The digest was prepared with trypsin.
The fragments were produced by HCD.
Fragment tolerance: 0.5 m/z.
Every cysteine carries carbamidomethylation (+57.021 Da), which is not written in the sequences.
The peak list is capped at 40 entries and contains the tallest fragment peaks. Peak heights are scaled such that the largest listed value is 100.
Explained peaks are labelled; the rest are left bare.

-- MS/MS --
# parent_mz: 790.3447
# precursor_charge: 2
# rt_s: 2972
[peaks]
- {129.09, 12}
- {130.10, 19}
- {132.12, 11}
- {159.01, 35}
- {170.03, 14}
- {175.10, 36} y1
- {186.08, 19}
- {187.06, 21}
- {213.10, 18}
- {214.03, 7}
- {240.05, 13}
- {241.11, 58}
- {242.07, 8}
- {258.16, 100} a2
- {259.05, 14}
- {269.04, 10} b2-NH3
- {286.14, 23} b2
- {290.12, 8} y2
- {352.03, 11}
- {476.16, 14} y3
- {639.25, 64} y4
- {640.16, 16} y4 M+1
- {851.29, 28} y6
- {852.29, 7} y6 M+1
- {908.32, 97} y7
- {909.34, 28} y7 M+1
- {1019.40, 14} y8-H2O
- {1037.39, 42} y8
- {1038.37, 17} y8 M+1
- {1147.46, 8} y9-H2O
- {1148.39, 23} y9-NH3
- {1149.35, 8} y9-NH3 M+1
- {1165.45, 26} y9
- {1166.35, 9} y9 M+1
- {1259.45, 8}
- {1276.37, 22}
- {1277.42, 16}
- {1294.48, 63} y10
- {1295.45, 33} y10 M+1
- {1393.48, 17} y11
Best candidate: WVEQEGPDYWDR
Probability correct: 99%
Next best: none in contention
Chemical formula: C72H94N18O23 | Theoretical neutral mass: 1578.6739 Da | Mass error: +0.6 ppm | Intensity explained: 69% | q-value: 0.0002 | Order not fixed by the main ion series: P7-D8